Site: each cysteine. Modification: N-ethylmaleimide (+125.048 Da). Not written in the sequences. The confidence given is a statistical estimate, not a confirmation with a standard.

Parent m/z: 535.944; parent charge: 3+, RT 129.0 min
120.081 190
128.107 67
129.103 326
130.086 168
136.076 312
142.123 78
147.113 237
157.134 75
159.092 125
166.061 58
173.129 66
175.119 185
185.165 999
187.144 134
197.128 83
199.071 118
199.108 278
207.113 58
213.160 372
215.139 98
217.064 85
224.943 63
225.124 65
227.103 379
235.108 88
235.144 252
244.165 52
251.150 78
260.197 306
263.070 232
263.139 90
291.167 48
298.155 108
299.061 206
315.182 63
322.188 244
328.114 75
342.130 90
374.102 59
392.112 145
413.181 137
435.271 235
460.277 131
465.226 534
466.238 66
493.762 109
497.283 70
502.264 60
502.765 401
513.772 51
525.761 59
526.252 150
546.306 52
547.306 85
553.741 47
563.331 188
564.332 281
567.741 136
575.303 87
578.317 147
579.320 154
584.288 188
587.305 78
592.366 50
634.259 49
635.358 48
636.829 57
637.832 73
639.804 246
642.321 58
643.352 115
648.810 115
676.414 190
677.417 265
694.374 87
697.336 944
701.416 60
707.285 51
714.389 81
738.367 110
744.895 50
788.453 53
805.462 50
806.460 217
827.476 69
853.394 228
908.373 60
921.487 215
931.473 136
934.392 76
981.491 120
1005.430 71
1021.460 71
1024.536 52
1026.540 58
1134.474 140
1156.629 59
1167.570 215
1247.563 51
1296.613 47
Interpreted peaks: y1 +K (147.113), y2 +L (260.197), y4 +AE (460.277), y5 +D (575.303), y6 +Y (738.367), y7 +D (853.394), y8 +K (981.491), y9 +W (1167.570), y9²⁺ (584.288), y10 +E (1296.613), y10²⁺ (648.810), y11²⁺ +P (697.336), y11³⁺ (465.226), b2 +IV (213.160), y1-H2O (129.103), y1-NH3 (130.086), y10-H2O²⁺ (639.804), a2 (185.165), int(PEW) (413.181), imm. Y (136.076), imm. W (159.092)
Potential peptides:
1. IVPEWKDYDAELK: very strong
Modified residues: none; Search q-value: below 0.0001; Protein match: UDP-glucose:glycoprotein glucosyltransferase (Uggt, Q09332); Species: Drosophila melanogaster; Measured neutral mass: 1604.810 Da

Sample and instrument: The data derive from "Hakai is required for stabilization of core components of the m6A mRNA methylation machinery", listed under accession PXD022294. Source organism: Drosophila melanogaster. Conditions of this sample: strain: S2R+; material: cells; genotype: control knockdown (lacZ dsRNA). The protein sample was treated with trypsin for digestion. Recorded with HCD fragmentation (instrument: Q Exactive Plus).